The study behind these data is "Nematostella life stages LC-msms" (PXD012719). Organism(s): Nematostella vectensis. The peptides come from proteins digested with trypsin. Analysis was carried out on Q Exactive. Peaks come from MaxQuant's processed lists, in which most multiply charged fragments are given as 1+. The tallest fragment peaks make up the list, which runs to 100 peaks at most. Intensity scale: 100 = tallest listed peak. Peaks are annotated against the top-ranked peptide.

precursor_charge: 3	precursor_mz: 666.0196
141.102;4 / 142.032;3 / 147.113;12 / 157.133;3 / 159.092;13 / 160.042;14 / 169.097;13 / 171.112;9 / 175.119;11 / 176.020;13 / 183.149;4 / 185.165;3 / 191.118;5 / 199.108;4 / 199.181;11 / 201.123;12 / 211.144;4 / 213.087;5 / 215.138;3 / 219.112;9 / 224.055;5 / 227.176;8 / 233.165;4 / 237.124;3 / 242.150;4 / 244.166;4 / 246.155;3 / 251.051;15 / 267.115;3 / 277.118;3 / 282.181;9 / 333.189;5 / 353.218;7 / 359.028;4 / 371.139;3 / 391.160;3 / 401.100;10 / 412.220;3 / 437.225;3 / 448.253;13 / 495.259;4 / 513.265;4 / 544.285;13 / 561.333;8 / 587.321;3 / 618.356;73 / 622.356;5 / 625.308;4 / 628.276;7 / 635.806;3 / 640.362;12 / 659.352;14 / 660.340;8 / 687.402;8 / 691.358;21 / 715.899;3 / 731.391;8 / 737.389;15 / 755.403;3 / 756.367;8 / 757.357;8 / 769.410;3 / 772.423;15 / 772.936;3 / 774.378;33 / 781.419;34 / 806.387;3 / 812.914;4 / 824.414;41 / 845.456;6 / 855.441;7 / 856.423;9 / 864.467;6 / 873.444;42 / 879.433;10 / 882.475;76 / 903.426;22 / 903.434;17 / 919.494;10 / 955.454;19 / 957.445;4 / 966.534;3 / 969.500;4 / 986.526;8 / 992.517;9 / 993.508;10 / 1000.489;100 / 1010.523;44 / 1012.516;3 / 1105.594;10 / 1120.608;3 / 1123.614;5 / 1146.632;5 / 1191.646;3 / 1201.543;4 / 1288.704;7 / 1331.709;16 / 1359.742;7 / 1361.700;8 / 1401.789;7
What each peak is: 175.119 (y1 +R), 246.155 (y2 +A), 448.253 (y4 +TT), 561.333 (y5 +L), 618.356 (y6 +G), 781.419 (y7 +Y), 882.475 (y8 +T), 1010.523 (y9 +Q), 1123.614 (y10 +L), 199.108 (b2 +TP), 513.265 (b6), 660.340 (b7 +F), 774.378 (b8 +N), 873.444 (b9 +V), 986.526 (b10 +L), 992.517 (y9-H2O), 993.508 (y9-NH3), 1105.594 (y10-H2O), 495.259 (b6-H2O), 756.367 (b8-H2O), 757.357 (b8-NH3), 855.441 (b9-H2O), 856.423 (b9-NH3), 969.500 (b10-NH3), 171.112 (a2), 215.138 (internal LT), 242.150 (internal LQ), 412.220 (internal PGSGL)
Top hit: TPGSGLFNVLQTYGLTTAR (confident)
Modified residues: none
Calculated mass: 1995.0425 Da
Mass error: -2.8 ppm
Matched intensity: 40%
Backbone bonds with an ion: 13 of 18
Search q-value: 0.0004
Protein's organism: Nematostella vectensis